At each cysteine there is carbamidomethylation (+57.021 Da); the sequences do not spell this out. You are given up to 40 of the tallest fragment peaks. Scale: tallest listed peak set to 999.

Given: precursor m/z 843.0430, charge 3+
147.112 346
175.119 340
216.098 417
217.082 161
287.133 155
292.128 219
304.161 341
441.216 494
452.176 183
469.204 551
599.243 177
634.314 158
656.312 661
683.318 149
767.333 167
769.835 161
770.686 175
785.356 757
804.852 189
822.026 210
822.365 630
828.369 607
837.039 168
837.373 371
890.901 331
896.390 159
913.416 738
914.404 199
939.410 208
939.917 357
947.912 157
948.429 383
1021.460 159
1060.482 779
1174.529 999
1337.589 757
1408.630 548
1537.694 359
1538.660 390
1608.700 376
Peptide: SGLNNFNTAAEAYNFQESQHER
Certainty: 99%
Modified residues: none
Elemental formula: C107H155N33O39
Theoretical neutral mass: 2526.1160 Da
Explained intensity: 73%
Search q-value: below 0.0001
Source protein: Uncharacterized protein (Bd2534, Q6MK76)
Taxon: Bdellovibrio bacteriovorus
Order taken from the database: S1-N5, T8-A9, S18-Q19
Ions assigned: y1 at 175.12, int(NT) at 216.10, int(ES) at 217.08, y2-NH3 at 287.13, y2 at 304.16, y3 at 441.22, b5-NH3 at 469.20, y5 at 656.31, y6-H2O at 767.33, y6 at 785.36, y13²⁺ at 804.85, p-H2O³⁺ at 837.04, p-NH3³⁺ at 837.37, y15²⁺ at 890.90, y7-NH3 at 896.39, y7 at 913.42, y16-NH3²⁺ at 939.41, y16-NH3²⁺ 13C at 939.92, y16²⁺ at 947.91, y17²⁺ at 1021.46, y8 at 1060.48, y9 at 1174.53, y10 at 1337.59, y11 at 1408.63, y12 at 1537.69, y13 at 1608.70

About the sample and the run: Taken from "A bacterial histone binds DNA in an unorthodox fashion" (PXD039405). The sample: organism: Bdellovibrio bacteriovorus; material: cells; extract: whole cell extract; method: Q Exactive, HCD, 120 min gradient. Proteins were proteolysed with trypsin. The technique used to fragment the peptides was HCD.